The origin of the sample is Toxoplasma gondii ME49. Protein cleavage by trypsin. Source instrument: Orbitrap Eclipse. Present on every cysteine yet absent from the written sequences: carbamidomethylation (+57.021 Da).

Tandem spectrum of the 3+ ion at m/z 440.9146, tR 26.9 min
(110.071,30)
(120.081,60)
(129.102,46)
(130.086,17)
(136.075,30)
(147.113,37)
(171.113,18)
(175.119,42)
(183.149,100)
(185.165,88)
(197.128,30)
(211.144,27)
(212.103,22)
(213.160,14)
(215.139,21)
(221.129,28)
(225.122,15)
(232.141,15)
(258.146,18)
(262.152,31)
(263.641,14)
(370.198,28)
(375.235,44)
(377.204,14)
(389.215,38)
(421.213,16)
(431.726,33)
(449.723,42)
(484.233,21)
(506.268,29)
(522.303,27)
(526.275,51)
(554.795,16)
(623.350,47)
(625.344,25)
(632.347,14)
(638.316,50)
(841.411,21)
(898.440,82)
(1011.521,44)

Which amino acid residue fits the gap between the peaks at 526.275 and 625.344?
The two peaks differ by 99.069; this matches valine (V), residue mass 99.068.

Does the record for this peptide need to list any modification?
No reportable modification.

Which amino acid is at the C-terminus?
Lysine, written K.

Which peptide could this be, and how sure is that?
VLPLGSEVHGGQK (99%)

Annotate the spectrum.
{"110.071": "immonium H", "129.102": "y1-H2O", "130.086": "y1-NH3", "147.113": "y1", "171.113": "internal LG", "183.149": "internal LP-CO", "185.165": "a2", "211.144": "internal LP", "213.160": "b2", "258.146": "y2-NH3", "263.641": "y5²⁺", "370.198": "y11³⁺", "389.215": "y4", "421.213": "y8²⁺", "449.723": "y9²⁺", "506.268": "y10²⁺", "526.275": "y5", "554.795": "y11²⁺", "625.344": "y6", "841.411": "y8", "898.440": "y9", "1011.521": "y10"}